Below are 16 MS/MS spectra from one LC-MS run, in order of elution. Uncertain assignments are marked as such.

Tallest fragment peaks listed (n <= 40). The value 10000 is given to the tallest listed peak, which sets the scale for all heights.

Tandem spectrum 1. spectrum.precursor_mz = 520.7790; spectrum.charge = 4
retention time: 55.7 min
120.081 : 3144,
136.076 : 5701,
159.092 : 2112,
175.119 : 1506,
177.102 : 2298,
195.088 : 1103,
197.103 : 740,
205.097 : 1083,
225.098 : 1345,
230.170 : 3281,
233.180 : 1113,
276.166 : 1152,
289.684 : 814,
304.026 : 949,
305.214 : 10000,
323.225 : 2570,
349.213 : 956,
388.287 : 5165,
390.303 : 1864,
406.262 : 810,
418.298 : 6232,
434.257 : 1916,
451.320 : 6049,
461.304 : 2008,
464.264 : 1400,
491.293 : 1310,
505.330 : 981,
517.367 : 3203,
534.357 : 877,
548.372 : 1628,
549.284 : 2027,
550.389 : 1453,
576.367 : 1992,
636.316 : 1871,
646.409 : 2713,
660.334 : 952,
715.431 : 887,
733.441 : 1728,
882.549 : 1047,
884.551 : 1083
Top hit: (+304.21)-LVESHGFEDYM(+15.99)K(+304.21) via the M+1 peak [highly likely]
Identified fragments:
- 451.320: y1
- 418.298: b1
- 517.367: b2
- 646.409: b3
- 733.441: b4
- 464.264: b6++
- 534.357: y2-CH4SO
- 715.431: b4-H2O
- 390.303: a1
- 120.081: immonium F
- 136.076: immonium Y
- 305.214: intact tag

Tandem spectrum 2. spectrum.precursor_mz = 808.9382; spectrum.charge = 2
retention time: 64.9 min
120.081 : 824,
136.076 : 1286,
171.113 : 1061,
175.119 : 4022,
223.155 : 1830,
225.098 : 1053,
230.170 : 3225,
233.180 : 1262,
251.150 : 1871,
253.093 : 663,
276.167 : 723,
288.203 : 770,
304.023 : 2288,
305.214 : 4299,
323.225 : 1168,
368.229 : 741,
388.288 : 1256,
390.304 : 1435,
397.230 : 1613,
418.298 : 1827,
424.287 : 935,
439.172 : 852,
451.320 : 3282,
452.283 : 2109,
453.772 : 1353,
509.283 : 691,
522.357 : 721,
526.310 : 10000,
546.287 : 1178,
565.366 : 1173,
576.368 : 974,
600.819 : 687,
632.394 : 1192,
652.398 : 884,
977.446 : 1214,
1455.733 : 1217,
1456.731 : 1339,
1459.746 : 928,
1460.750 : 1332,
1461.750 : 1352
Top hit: (+304.21)-FLSHWDHITR via the M+1 peak [almost certain]
Identified fragments:
- 175.119: y1
- 276.167: y2
- 526.310: y4
- 452.283: b1
- 565.366: b2
- 652.398: b3
- 509.283: y4-NH3
- 424.287: a1
- 439.172: int. HWD
- 120.081: immonium F
- 305.214: intact tag

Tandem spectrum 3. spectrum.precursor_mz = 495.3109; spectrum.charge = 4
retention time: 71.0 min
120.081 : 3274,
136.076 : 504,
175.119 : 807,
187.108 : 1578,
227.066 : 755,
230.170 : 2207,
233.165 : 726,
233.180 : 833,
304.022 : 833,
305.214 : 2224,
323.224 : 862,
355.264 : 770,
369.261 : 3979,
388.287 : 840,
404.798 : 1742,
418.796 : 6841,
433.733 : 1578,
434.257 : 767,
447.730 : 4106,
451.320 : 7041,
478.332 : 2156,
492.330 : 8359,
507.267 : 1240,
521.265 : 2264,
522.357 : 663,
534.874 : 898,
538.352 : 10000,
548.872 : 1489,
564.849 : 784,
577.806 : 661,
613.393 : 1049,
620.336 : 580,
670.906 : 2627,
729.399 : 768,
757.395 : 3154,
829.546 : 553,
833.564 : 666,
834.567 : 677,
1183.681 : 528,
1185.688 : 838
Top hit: (+304.21)-K(+304.21)VFIEDVSK(+304.21) via the M+1 peak [almost certain]
Identified fragments:
- 451.320: y1
- 538.352: y2
- 369.261: b1++
- 418.796: b2++
- 492.330: b3++
- 548.872: b4++
- 613.393: b5++
- 670.906: b6++
- 187.108: int. VS
- 120.081: immonium F
- 305.214: intact tag

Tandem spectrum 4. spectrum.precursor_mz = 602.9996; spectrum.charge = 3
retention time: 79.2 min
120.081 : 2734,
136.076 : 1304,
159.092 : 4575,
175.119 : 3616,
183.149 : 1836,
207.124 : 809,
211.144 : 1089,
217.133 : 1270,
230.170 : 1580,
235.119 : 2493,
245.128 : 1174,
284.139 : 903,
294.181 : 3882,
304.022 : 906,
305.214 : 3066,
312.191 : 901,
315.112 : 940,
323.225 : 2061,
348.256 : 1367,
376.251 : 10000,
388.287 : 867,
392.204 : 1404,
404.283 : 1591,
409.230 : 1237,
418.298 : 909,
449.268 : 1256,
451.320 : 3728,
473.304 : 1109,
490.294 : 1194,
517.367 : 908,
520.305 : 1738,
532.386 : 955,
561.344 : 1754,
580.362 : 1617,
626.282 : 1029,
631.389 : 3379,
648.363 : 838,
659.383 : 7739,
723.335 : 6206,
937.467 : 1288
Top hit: (+304.21)-APWPLTLPGC(+57.02)PHR via the M+1 peak [almost certain]
Identified fragments:
- 175.119: y1
- 409.230: y3
- 626.282: y5
- 723.335: y6
- 937.467: y8
- 376.251: b1
- 473.304: b2
- 659.383: b3
- 392.204: y3-NH3
- 348.256: a1
- 631.389: a3
- 183.149: int. PL-CO
- 207.124: int. PH-CO
- 211.144: int. PL
- 235.119: int. PH
- 284.139: int. PW
- 294.181: int. PLT-H2O
- 312.191: int. PLT
- 315.112: int. PGC(+57.02)
- 159.092: immonium W
- 305.214: intact tag

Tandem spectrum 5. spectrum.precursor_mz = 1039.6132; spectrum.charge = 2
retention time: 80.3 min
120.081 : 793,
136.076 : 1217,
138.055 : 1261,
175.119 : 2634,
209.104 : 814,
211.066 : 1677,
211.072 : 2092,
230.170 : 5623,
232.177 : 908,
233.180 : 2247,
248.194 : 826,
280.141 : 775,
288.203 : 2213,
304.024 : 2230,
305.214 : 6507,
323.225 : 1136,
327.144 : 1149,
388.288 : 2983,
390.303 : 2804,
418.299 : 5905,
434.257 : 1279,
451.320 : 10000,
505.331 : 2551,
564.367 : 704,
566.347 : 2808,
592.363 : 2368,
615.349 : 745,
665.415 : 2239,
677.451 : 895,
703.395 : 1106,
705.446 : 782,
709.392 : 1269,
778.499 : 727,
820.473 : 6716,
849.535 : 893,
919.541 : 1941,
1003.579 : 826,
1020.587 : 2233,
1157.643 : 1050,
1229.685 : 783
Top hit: (+304.21)-LSSLDVTHAALVDK(+304.21) via the M+1 peak [almost certain]
Identified fragments:
- 451.320: y1
- 566.347: y2
- 665.415: y3
- 778.499: y4
- 849.535: y5
- 418.299: b1
- 505.331: b2
- 592.363: b3
- 705.446: b4
- 820.473: b5
- 919.541: b6
- 1020.587: b7
- 1157.643: b8
- 390.303: a1
- 564.367: a3
- 677.451: a4
- 209.104: int. HA
- 280.141: int. HAA
- 305.214: intact tag

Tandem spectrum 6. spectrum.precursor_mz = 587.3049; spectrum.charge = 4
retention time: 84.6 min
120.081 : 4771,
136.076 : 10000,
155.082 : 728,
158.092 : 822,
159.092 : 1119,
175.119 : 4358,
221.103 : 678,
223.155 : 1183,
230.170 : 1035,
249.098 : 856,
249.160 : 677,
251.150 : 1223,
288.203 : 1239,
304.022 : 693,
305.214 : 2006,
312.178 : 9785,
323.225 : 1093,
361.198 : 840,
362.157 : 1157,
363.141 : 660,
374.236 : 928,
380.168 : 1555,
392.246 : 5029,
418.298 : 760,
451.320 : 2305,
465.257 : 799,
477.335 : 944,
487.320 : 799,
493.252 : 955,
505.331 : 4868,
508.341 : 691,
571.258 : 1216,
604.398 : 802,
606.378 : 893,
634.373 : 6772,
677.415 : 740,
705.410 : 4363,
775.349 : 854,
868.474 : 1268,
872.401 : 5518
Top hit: (+304.21)-SLEAYLNQHLPGFGSDHR via the M+1 peak [almost certain]
Identified fragments:
- 175.119: y1
- 312.178: y2
- 571.258: y5
- 775.349: y7
- 872.401: y8
- 392.246: b1
- 505.331: b2
- 634.373: b3
- 705.410: b4
- 868.474: b5
- 158.092: y1-NH3
- 487.320: b2-H2O
- 477.335: a2
- 606.378: a3
- 677.415: a4
- 155.082: int. PG
- 223.155: int. HL-CO
- 251.150: int. HL
- 380.168: int. NQH
- 493.252: int. LNQH
- 120.081: immonium F
- 136.076: immonium Y
- 305.214: intact tag

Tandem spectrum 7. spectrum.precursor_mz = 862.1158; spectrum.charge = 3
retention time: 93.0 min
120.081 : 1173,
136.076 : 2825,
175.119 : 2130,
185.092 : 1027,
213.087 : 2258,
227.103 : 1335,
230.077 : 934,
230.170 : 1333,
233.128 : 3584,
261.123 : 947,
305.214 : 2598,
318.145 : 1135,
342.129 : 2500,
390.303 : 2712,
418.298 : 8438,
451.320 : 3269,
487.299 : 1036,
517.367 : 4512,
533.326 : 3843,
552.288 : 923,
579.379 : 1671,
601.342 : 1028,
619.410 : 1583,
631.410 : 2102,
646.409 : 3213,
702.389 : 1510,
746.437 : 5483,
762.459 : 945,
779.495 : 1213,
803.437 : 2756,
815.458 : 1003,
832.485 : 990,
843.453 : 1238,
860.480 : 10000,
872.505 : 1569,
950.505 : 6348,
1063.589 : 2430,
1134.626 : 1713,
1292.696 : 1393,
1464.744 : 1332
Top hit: (+304.21)-IVNDNPYGN(+0.98)GTAIFTTNGAIAR [highly likely]
Identified fragments:
- 175.119: y1
- 487.299: y5
- 601.342: y6
- 702.389: y7
- 803.437: y8
- 950.505: y9
- 1063.589: y10
- 1134.626: y11
- 1292.696: y13
- 1464.744: y15
- 418.298: b1
- 517.367: b2
- 631.410: b3
- 746.437: b4
- 860.480: b5
- 843.453: b5-NH3
- 390.303: a1
- 832.485: a5
- 230.077: int. ND
- 233.128: int. PY-CO
- 261.123: int. PY
- 318.145: int. PYG
- 120.081: immonium F
- 136.076: immonium Y
- 305.214: intact tag

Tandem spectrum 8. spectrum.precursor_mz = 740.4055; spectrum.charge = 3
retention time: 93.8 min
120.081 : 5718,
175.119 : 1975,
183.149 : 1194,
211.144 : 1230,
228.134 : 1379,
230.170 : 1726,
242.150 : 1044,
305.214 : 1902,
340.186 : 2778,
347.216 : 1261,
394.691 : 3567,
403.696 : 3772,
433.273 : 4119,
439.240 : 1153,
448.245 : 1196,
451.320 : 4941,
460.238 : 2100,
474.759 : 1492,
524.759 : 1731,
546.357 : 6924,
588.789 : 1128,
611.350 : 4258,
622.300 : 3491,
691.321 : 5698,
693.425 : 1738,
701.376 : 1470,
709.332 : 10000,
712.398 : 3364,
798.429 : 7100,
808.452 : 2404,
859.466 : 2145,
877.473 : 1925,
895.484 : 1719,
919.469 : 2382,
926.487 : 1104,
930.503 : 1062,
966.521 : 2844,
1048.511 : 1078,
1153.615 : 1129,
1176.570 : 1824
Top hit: (+304.21)-QLFDSAVGAVQPGPMLQR via the M+1 peak [almost certain]
Identified fragments:
- 175.119: y1
- 701.376: y6
- 798.429: y7
- 926.487: y8
- 1153.615: y11
- 433.273: b1
- 546.357: b2
- 693.425: b3
- 808.452: b4
- 895.484: b5
- 966.521: b6
- 877.473: b5-H2O
- 228.134: int. AVG
- 120.081: immonium F
- 305.214: intact tag

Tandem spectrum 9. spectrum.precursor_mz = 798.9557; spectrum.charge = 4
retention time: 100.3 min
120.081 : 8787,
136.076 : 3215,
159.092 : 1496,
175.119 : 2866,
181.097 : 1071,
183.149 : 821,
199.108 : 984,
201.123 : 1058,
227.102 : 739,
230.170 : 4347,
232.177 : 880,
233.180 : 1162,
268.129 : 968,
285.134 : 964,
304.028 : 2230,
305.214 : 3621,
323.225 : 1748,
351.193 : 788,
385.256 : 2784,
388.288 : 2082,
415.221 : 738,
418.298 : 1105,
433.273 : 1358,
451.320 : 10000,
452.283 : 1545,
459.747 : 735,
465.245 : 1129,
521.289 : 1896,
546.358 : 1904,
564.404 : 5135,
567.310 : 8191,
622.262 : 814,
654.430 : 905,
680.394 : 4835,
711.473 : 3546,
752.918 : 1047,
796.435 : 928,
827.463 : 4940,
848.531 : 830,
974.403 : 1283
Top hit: (+304.21)-FELFPTSVSK(+304.21)DELQNHFIK(+304.21) via the M+1 peak [highly likely]
Identified fragments:
- 451.320: y1
- 564.404: y2
- 711.473: y3
- 848.531: y4
- 452.283: b1
- 120.081: immonium F
- 305.214: intact tag

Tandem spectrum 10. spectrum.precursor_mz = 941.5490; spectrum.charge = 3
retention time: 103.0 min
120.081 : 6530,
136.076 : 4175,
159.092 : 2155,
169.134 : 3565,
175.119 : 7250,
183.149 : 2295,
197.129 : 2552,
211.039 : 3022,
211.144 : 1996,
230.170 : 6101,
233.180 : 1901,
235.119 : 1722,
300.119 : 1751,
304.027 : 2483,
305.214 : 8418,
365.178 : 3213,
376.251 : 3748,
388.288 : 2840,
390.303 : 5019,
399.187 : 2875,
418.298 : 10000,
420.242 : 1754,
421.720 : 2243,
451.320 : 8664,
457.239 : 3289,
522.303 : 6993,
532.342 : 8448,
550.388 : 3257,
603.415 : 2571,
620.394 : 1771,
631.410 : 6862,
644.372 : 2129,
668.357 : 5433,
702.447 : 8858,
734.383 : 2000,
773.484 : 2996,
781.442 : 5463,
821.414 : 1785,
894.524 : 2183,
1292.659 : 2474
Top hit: (+304.21)-LNVAPVSDIIEIK(+304.21)SPDTFVR via the M+1 peak [highly likely]
Identified fragments:
- 175.119: y1
- 522.303: y4
- 734.383: y6
- 821.414: y7
- 418.298: b1
- 532.342: b2
- 631.410: b3
- 702.447: b4
- 390.303: a1
- 603.415: a3
- 169.134: int. PV-CO
- 197.129: int. PV
- 300.119: int. SPD
- 399.187: int. PVSD
- 120.081: immonium F
- 305.214: intact tag

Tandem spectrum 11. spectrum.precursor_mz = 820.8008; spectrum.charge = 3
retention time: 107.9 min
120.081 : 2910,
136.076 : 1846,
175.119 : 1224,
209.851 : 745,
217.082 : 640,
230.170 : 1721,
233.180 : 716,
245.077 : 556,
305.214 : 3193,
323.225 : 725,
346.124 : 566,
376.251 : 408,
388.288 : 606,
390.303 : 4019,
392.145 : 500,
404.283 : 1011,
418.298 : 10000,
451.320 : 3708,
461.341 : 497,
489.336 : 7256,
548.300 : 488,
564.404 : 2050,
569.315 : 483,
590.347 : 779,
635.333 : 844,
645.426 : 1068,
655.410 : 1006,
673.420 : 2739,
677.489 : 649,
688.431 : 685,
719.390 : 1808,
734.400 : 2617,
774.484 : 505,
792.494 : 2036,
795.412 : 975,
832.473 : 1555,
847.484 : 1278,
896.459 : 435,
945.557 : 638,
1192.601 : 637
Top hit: (+304.21)-QDSVITDEINYSLILK(+304.21) via the M+1 peak [highly likely]
Identified fragments:
- 451.320: y1
- 564.404: y2
- 677.489: y3
- 548.300: b2
- 635.333: b3
- 734.400: b4
- 847.484: b5
- 1192.601: b8
- 346.124: int. TDE
- 136.076: immonium Y
- 305.214: intact tag

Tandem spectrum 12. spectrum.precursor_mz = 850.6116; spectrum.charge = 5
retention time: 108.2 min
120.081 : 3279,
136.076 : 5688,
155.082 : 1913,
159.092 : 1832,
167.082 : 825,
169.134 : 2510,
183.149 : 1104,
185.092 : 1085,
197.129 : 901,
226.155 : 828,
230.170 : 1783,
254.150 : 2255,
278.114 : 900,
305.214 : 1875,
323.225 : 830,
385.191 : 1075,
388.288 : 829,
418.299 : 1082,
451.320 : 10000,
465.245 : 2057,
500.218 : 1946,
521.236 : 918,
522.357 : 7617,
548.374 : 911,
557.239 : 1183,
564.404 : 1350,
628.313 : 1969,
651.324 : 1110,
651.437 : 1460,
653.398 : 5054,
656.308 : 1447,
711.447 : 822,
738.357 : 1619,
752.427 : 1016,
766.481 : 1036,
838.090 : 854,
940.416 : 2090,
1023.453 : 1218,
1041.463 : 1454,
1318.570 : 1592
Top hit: (+304.21)-C(+57.02)WSSDTYNPVPGVMDGVPSSNNYQGGFGTTLMAK(+304.21) via the M+3 peak [highly likely]
Identified fragments:
- 451.320: y1
- 522.357: y2
- 653.398: y3
- 766.481: y4
- 465.245: b1
- 651.324: b2
- 738.357: b3
- 940.416: b5
- 1041.463: b6
- 1318.570: b8
- 1023.453: b6-H2O
- 155.082: int. PG
- 167.082: int. PS-H2O
- 169.134: int. PV-CO
- 185.092: int. PS
- 197.129: int. PV
- 254.150: int. VPG
- 278.114: int. YN
- 385.191: int. PGVM
- 500.218: int. PGVMD
- 557.239: int. PGVMDG
- 120.081: immonium F
- 136.076: immonium Y
- 159.092: immonium W
- 305.214: intact tag

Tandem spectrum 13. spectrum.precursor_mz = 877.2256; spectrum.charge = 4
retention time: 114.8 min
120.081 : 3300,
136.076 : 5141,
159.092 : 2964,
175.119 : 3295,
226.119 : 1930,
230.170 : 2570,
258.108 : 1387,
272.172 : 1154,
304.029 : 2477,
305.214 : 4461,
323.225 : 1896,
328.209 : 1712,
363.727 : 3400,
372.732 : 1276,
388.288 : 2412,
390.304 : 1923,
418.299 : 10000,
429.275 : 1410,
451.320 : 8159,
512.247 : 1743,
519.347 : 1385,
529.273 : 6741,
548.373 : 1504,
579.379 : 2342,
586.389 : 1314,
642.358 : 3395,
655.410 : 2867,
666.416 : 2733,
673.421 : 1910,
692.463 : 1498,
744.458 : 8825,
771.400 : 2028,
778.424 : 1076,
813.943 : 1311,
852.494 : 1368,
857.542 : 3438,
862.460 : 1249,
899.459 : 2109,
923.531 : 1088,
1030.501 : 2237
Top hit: (+304.21)-LPASALLGEENK(+304.21)GFYYLMQELPQER via the M+1 peak [highly likely]
Identified fragments:
- 175.119: y1
- 529.273: y4
- 642.358: y5
- 771.400: y6
- 899.459: y7
- 1030.501: y8
- 418.299: b1
- 586.389: b3
- 673.421: b4
- 744.458: b5
- 857.542: b6
- 512.247: y4-NH3
- 655.410: b4-H2O
- 390.304: a1
- 226.119: int. PQ
- 258.108: int. QE
- 120.081: immonium F
- 136.076: immonium Y
- 305.214: intact tag

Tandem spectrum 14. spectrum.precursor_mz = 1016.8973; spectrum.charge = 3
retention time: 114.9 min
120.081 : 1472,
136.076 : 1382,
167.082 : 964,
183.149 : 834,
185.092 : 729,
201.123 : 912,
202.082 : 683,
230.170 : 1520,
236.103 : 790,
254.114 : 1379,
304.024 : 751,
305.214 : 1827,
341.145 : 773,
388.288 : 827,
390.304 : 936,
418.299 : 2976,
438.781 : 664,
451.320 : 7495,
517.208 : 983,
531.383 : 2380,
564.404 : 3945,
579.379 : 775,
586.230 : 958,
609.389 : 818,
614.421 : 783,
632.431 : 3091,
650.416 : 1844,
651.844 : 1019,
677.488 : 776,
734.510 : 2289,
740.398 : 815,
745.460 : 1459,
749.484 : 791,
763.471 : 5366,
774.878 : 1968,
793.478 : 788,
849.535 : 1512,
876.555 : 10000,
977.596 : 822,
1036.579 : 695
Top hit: (+304.21)-IITMLPSSMNSIEVYSGAN(+0.98)GILK(+304.21) via the M+1 peak [highly likely]
Identified fragments:
- 451.320: y1
- 564.404: y2
- 677.488: y3
- 734.510: y4
- 849.535: y5
- 977.596: y7
- 418.299: b1
- 531.383: b2
- 632.431: b3
- 763.471: b4
- 876.555: b5
- 614.421: b3-H2O
- 745.460: b4-H2O
- 390.304: a1
- 167.082: int. PS-H2O
- 185.092: int. PS
- 201.123: int. SI
- 202.082: int. NS
- 517.208: int. PSSMN
- 136.076: immonium Y
- 305.214: intact tag

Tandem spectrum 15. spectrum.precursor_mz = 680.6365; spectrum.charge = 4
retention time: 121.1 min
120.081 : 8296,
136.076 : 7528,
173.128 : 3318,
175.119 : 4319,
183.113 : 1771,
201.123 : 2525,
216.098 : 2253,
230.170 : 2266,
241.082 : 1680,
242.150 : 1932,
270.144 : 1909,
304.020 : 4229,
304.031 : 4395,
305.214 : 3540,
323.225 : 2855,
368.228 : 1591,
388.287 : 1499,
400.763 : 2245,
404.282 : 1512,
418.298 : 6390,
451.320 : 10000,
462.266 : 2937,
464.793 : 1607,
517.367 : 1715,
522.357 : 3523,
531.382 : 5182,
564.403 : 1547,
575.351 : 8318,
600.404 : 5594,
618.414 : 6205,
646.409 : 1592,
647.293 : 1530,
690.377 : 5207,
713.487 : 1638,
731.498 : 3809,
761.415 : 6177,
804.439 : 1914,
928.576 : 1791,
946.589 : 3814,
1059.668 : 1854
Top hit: (+304.21)-IISLSQLLQEDSLNVADLSSLR via the M+1 peak [almost certain]
Identified fragments:
- 175.119: y1
- 462.266: y4
- 575.351: y5
- 690.377: y6
- 761.415: y7
- 418.298: b1
- 531.382: b2
- 618.414: b3
- 731.498: b4
- 946.589: b6
- 1059.668: b7
- 600.404: b3-H2O
- 713.487: b4-H2O
- 928.576: b6-H2O
- 173.128: int. IS-CO
- 183.113: int. IS-H2O
- 201.123: int. IS
- 216.098: int. SQ
- 242.150: int. QL
- 305.214: intact tag

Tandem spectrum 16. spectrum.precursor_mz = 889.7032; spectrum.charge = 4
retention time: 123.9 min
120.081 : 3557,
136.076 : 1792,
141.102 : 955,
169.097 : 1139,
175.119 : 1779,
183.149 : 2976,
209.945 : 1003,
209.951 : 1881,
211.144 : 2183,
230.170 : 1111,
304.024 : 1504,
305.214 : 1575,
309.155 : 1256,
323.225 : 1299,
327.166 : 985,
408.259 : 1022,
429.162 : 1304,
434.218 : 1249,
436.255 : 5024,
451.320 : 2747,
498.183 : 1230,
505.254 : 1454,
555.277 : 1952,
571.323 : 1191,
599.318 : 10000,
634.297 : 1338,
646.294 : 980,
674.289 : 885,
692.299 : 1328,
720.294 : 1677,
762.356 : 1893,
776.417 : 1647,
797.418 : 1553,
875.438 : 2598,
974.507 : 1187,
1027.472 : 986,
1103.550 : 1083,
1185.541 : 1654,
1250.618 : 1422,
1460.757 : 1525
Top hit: (+304.21)-MYPTDDSAPLP(+15.99)AGTLDQPLFEVIQEAMQR via the M+2 peak [less likely]; else (+304.21)-MYPTDDSAP(+15.99)LPAGTLDQPLFEVIQEAMQR via the M+2 peak [less likely]
These differ only in where the modification sits.
Identified fragments under the best match:
- 175.119: y1
- 434.218: y3
- 505.254: y4
- 634.297: y5
- 762.356: y6
- 875.438: y7
- 974.507: y8
- 1103.550: y9
- 1250.618: y10
- 1460.757: y12
- 436.255: b1
- 599.318: b2
- 797.418: b4
- 1027.472: b6
- 1185.541: b8
- 408.259: a1
- 571.323: a2
- 141.102: int. AP-CO
- 169.097: int. AP
- 183.149: int. PL-CO
- 211.144: int. PL
- 429.162: int. PTDD
- 120.081: immonium F
- 136.076: immonium Y
- 305.214: intact tag

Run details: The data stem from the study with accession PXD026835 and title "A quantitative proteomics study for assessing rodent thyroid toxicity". Material from Rattus norvegicus was analysed. Tissue lysed in RIPA buffer with inhibitors; SP3 digestion with trypsin; TMTpro 16-plex labelling; two fractions; nano-LC (UltiMate 3000, NanoMate ESI) on Q Exactive HF, top-15 data-dependent acquisition. Experimental condition: strain: Wistar (RjHan:WI), male; material: liver; fraction: 2. Proteins were subjected to digestion with trypsin. The measurements used Q Exactive HF as the mass spectrometer and HCD for fragmentation.